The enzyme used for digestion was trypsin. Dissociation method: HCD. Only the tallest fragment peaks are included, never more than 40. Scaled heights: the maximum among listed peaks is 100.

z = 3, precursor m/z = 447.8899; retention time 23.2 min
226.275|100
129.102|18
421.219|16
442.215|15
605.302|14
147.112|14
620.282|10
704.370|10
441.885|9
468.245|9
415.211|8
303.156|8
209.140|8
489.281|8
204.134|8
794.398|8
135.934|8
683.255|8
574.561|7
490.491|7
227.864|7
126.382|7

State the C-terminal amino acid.
Lysine, i.e. K.

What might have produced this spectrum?
QGDTVHVHYTGK
Confidence: confident

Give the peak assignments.
y1 +K 147.112, y2 +G 204.134, y4 +YT 468.245, y5 +H 605.302, y5²⁺ 303.156, y6 +V 704.370, y7²⁺ +H 421.219, y1-H2O 129.102, b6-H2O 620.282, precursor-H2O³⁺ 441.885, precursor-NH3³⁺ 442.215